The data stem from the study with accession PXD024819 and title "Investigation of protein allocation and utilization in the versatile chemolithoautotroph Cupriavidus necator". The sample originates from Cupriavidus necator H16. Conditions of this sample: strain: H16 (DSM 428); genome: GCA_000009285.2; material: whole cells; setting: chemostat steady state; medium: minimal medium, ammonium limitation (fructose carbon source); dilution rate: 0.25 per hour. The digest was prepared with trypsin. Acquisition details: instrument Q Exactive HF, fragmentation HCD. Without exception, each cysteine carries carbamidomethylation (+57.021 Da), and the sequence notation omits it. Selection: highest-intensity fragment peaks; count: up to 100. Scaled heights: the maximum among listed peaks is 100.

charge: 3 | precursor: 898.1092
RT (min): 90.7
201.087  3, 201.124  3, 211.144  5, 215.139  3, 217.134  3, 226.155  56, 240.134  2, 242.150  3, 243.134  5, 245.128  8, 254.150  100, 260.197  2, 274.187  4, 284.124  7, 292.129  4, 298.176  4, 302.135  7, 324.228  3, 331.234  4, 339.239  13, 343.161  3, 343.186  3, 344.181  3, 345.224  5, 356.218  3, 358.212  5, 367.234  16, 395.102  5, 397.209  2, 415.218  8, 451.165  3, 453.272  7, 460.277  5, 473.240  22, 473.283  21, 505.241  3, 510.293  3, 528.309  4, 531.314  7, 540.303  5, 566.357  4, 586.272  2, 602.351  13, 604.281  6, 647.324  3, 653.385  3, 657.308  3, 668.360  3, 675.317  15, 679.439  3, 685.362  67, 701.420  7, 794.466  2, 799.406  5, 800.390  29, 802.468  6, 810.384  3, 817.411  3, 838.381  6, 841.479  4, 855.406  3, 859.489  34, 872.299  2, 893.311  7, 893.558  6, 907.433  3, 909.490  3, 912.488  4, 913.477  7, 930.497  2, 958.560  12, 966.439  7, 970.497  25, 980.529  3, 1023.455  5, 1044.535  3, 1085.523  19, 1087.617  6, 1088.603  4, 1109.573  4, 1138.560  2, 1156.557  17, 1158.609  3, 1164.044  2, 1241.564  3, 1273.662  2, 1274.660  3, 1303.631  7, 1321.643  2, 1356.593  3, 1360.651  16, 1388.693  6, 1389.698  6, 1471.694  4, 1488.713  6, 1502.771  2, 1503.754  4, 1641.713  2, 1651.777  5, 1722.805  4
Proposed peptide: [Delta:H(2)C(2)]-NLIPFLDMAYQGFADGIDPDGAAVR - 0.90
PTMs: an acetaldehyde adduct on the N-terminus
Theoretical neutral mass: 2691.3003 Da
Protein: Aminotransferase (tyrB1, Q0KCH9)
Location: 207-231
Species: Cupriavidus necator
Observed mass: 2691.306 Da
Marked peaks: y2 = 274.19, y3 = 345.22, y5 = 473.28, y7 = 685.36, y7(2+) = 343.19, y8 = 800.39, y9 = 913.48, y11 = 1085.52, y12 = 1156.56, y13 = 1303.63, y14 = 1360.65, y15 = 1488.71, y16 = 1651.78, b2 = 254.15, b3 = 367.23, b12 = 1389.70, b15 = 1722.81, y15-NH3 = 1471.69, a2 = 226.16, a3 = 339.24, int. IP = 211.14, int. PF-CO = 217.13, int. AAV = 242.15, int. PF = 245.13, int. YQ = 292.13, int. LIP = 324.23, int. IPF = 358.21, int. PFLD = 473.24, int. PFLDM = 604.28, int. PFLDMA = 675.32